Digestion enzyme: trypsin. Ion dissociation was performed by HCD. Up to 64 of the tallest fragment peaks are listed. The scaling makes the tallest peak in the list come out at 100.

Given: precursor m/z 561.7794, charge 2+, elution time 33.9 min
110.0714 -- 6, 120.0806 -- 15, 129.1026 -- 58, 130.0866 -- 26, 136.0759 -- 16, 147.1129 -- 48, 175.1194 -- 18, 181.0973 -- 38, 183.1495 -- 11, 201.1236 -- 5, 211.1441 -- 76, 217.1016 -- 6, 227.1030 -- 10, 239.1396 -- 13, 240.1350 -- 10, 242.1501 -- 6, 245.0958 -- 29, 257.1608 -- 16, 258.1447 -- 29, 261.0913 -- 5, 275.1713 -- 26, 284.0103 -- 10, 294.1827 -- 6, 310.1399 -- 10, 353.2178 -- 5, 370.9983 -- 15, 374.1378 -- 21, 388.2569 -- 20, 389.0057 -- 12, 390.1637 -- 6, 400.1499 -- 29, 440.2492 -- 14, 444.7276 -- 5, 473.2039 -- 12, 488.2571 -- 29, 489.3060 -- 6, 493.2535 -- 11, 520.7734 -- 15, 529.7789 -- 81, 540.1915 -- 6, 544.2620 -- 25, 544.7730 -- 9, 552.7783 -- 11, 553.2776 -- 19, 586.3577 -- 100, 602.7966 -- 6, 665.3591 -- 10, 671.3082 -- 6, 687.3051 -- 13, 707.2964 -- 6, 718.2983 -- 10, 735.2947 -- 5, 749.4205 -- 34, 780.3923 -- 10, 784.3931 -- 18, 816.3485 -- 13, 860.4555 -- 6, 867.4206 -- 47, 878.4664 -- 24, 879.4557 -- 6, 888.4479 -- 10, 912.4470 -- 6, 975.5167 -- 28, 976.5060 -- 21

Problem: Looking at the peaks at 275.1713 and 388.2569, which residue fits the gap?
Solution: Observed 113.0856, residue mass 113.0841, matched to leucine or isoleucine (L/I).

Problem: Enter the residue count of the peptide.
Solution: The peptide has 9 residues.

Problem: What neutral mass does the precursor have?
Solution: 1121.544 Da [(m/z − 1.00728) × 2].

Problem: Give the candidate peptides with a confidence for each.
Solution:
#1 M[+15.9949]PEYPTLQK (99%)

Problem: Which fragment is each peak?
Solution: 147.1129 y1; 275.1713 y2; 388.2569 y3; 489.3060 y4; 586.3577 y5; 749.4205 y6; 878.4664 y7; 975.5167 y8; 488.2571 y8++; 245.0958 b2; 374.1378 b3; 735.2947 b6; 129.1026 y1-H2O; 130.0866 y1-NH3; 257.1608 y2-H2O; 258.1447 y2-NH3; 860.4555 y7-H2O; 181.0973 b2-CH4SO; 310.1399 b3-CH4SO; 473.2039 b4-CH4SO; 671.3082 b6-CH4SO; 784.3931 b7-CH4SO; 912.4470 b8-CH4SO; 217.1016 a2; 529.7789 prec-CH4SO++; 552.7783 prec-H2O++; 390.1637 internal PEY; 440.2492 internal PTLQ; 136.0759 Imm-Y

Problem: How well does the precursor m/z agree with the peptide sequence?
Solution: Theoretical m/z = 561.7786, thus error = +1.4 ppm.

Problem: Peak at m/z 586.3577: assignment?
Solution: mz=586.3577; ion=y5; description=the last 5 residues (PTLQK), charge 1+

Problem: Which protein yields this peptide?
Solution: Cyclin-dependent kinase 19 (CDK19, Q9BWU1), residues 273 to 281.